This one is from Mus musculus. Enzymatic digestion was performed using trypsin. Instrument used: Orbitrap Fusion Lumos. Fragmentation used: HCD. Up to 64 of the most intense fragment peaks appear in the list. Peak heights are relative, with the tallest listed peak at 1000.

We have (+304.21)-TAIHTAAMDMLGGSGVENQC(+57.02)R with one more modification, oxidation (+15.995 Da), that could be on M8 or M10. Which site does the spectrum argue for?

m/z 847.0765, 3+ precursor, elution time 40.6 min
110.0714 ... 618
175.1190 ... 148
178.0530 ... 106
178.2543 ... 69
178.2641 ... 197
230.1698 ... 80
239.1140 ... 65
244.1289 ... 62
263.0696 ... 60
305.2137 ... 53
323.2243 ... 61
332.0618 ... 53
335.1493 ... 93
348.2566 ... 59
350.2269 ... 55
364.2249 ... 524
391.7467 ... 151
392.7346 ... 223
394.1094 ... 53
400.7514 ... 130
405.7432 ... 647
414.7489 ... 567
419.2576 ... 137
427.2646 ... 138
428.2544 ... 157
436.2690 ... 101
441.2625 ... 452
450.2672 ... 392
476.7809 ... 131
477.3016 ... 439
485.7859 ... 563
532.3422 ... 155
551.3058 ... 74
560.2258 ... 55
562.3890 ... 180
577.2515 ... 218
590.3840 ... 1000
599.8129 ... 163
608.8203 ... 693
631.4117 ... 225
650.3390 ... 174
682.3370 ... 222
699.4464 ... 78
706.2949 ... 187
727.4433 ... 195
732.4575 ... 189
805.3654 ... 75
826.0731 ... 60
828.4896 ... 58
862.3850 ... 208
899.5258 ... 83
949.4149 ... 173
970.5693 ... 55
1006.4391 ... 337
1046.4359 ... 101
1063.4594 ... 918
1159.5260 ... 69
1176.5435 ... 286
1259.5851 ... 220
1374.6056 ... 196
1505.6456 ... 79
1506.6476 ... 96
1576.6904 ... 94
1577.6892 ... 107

The assignment to M10 agrees with b8++ at 551.3058 and b9++ at 608.8203, while the assignment to M8 does not. The modification resides on M10; written in full, (+304.21)-TAIHTAAMDM(+15.99)LGGSGVENQC(+57.02)R.

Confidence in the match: very high
Fragment assignments: 110.0714 = imm(H); 175.1190 = y1; 239.1140 = int. HT; 244.1289 = int. TAA; 263.0696 = int. DM(+15.99); 305.2137 = tag ion; 335.1493 = y2; 364.2249 = b4++; 394.1094 = int. MDM(+15.99); 405.7432 = b5-H2O++; 414.7489 = b5++; 441.2625 = b6-H2O++; 450.2672 = b6++; 476.7809 = b7-H2O++; 477.3016 = b2; 485.7859 = b7++; 551.3058 = b8++; 560.2258 = y4-NH3; 562.3890 = a3; 577.2515 = y4; 590.3840 = b3; 599.8129 = b9-H2O++; 608.8203 = b9++; 682.3370 = b10++; 699.4464 = a4; 706.2949 = y5; 727.4433 = b4; 805.3654 = y6; 828.4896 = b5; 862.3850 = y7; 899.5258 = b6; 949.4149 = y8; 970.5693 = b7; 1006.4391 = y9; 1046.4359 = y10-NH3; 1063.4594 = y10; 1159.5260 = y11-NH3; 1176.5435 = y11; 1259.5851 = y12-CH4SO; 1374.6056 = y13-CH4SO; 1505.6456 = y14-CH4SO; 1506.6476 = y14-CH4SO isotope; 1576.6904 = y15-CH4SO; 1577.6892 = y15-CH4SO isotope